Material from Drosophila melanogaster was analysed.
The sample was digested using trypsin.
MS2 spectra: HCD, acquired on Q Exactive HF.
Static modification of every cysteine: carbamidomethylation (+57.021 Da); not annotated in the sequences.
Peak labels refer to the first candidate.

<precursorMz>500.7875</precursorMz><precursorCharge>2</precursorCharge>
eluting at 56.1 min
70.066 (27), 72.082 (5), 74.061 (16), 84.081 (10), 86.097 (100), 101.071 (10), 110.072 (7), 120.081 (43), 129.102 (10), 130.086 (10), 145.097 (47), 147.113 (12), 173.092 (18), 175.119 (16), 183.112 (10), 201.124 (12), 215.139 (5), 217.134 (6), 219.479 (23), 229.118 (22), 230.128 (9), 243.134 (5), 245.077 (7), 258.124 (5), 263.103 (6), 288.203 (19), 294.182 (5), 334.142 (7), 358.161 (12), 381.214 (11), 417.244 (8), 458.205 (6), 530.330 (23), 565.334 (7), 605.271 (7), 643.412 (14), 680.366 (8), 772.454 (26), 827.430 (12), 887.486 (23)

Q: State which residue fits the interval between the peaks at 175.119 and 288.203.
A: The gap comes to 113.084. The residue that fits is leucine or isoleucine (L/I), residue mass 113.084.

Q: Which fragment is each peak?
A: 175.12 [y1], 288.20 [y2], 417.24 [y3], 530.33 [y4], 643.41 [y5], 772.45 [y6], 887.49 [y7], 229.12 [b2], 358.16 [b3], 201.12 [a2], 215.14 [int. EI-CO], 243.13 [int. EI], 245.08 [int. DE], 86.10 [immonium L/I]

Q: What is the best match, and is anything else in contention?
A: IDEILELR [high]
Probably mixed in: TAFDAISFK, charge 2, m/z 500.26; its peaks: 147.11 [y1], 173.09 [b2], 294.18 [y2], 381.21 [y3], 565.33 [y5], 680.37 [y6], 827.43 [y7]